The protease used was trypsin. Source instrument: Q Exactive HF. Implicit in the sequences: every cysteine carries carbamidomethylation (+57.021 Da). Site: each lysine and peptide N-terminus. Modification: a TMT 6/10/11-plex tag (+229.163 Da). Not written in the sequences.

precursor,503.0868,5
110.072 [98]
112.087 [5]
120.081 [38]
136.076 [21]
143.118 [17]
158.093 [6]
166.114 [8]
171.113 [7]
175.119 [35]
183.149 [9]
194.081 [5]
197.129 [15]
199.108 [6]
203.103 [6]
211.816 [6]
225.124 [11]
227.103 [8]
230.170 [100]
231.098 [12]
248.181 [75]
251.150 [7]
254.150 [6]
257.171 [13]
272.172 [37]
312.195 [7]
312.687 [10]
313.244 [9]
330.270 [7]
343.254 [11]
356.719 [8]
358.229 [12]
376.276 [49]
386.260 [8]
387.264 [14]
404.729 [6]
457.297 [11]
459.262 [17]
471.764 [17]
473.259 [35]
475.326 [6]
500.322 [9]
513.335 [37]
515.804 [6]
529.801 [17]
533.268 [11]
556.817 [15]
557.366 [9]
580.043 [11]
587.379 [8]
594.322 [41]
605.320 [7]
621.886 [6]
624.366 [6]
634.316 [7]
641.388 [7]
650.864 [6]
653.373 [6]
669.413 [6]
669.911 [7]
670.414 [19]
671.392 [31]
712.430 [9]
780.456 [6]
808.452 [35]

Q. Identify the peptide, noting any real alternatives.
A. QVVDHHLELVGLTEAQHK, 0.99

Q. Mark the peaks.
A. 376.276 is y1, 513.335 is y2, 257.171 is y2^2+, 641.388 is y3, 712.430 is y4, 356.719 is y4^2+, 471.764 is y6^2+, 556.817 is y8^2+, 358.229 is b1, 457.297 is b2, 671.392 is b4, 808.452 is b5, 404.729 is b5^2+, 473.259 is b6^2+, 529.801 is b7^2+, 594.322 is b8^2+, 650.864 is b9^2+, 624.366 is y3-NH3, 312.687 is y3-NH3^2+, 780.456 is a5, 143.118 is int(GL-CO), 171.113 is int(GL), 203.103 is int(TE-CO), 231.098 is int(TE), 251.150 is int(HL), 110.072 is Imm-H, 230.170 is intact tag

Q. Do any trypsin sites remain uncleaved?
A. None present.

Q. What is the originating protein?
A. Nitrate import ATP-binding protein NrtD (nrtD, P38046), residues 128 to 145.

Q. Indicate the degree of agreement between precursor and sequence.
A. theoretical_mz=503.0875; error=-1.4 ppm.

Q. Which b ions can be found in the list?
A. b1, b2, b4, b5, b6, b7, b8 and b9.